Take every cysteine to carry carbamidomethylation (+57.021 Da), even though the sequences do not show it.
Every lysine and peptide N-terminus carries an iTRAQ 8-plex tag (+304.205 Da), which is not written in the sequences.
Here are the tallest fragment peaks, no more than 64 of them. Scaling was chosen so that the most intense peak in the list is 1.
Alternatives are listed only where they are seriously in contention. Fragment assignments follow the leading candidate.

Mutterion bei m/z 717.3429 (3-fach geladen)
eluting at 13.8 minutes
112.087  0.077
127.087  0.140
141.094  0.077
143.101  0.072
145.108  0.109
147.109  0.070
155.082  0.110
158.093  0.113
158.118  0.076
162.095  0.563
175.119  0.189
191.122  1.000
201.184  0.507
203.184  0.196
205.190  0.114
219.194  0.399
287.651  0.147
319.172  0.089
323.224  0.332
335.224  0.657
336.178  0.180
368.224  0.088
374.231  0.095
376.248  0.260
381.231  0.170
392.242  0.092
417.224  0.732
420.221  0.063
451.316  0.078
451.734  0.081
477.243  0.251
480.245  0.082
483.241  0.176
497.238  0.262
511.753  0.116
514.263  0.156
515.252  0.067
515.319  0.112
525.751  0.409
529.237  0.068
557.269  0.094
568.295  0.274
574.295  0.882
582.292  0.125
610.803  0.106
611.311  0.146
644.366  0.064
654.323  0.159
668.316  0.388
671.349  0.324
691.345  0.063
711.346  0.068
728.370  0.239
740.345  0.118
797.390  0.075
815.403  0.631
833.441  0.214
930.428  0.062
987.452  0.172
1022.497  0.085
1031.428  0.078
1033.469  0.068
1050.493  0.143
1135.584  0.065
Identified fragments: 175.119 = y1 +R | 319.172 = y3 +SG | 420.221 = y4 +T | 477.243 = y5 +G | 574.295 = y6 +P | 287.651 = y6^2+ | 671.349 = y7 +P | 336.178 = y7^2+ | 728.370 = y8 +G | 815.403 = y9 +S | 930.428 = y10 +D | 987.452 = y11 +G | 376.248 = b1 +A | 833.441 = b5 | 417.224 = b5^2+ | 497.238 = b6^2+ +C | 1050.493 = b7 +G | 525.751 = b7^2+ | 582.292 = b8^2+ +L | 610.803 = b9^2+ +G | 668.316 = b10^2+ +D | 740.345 = b12^2+ +SG | 158.093 = y1-NH3 | 557.269 = y6-NH3 | 654.323 = y7-NH3 | 797.390 = y9-H2O | 644.366 = b3-NH3 | 1033.469 = b7-NH3 | 1022.497 = a7 | 711.346 = precursor-H2O^3+ | 127.087 = GP-CO internal | 155.082 = GP internal | 112.087 = imm R-NH3 | 611.311 = b9^2+ M+1
Proposed sequence: AREGDCGLGDSGPPGTSGR
Est. probability: 0.99
Chemical formula: C78[13C]7H140N29[15N]O33S
Matched intensity: 54%
Bonds covered: 14 of 18
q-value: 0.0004
Source protein: Carboxypeptidase D (Cpd, Q9JHW1)
Location: 190-208
Order not shown by the fragments: R2-D5, S17-G18

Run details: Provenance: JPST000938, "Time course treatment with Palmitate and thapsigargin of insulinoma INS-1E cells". In terms of species, the sample is from Rattus rattus. Sample conditions: material: INS-1E insulinoma cells; strain: INS-1E. Enzyme: trypsin. Precursors were fragmented using HCD; instrument: LTQ Orbitrap Velos.